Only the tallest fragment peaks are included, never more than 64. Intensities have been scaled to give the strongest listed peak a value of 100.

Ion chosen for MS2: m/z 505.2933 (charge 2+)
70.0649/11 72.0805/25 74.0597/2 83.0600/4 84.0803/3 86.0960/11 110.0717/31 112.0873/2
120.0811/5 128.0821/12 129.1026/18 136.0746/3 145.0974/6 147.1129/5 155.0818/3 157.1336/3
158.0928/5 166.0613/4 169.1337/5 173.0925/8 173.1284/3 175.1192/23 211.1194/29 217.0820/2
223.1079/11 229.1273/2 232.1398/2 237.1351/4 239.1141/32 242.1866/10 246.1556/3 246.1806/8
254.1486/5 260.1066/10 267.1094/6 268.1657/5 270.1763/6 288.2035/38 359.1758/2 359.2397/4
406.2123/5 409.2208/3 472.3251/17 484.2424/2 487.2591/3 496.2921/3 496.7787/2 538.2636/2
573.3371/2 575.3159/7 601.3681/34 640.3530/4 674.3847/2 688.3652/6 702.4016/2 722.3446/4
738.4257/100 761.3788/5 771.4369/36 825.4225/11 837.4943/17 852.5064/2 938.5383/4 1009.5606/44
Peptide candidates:
1. ATVHELIAR [0.99]
PTMs: none
Error: +0.4 ppm
Cleavages seen: 8 of 8
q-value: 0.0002
From protein: Linear gramicidin synthase subunit B (lgrB1, A0ABY3YSQ8)
Location: 1443-1451
Precursor neutral mass: 1008.572 Da
Ions assigned: 738.4257 y6, 601.3681 y5, 239.1141 int. HE-CO, 110.0717 immonium H, 72.0805 immonium V, 175.1192 y1, 472.3251 y4, 837.4943 y7, 86.0960 immonium L/I, 173.0925 b2, 267.1094 int. HE, 145.0974 a2, 254.1486 b3-H2O, 158.0928 y1-NH3, 237.1351 int. VH, 359.2397 y3, 938.5383 y8, 246.1556 y2, 409.2208 b4, 155.0818 b2-H2O, 496.2921 precursor-H2O++, 538.2636 b5, 74.0597 immonium T, 496.7787 precursor-NH3++, 229.1273 y2-NH3, 112.0873 immonium R-NH3

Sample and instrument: This one is from Streptomyces rimosus subsp. rimosus. Digestion enzyme: trypsin. The data come from Q Exactive HF. Where isotope peaks gave a fragment's charge, it was converted to its singly charged m/z.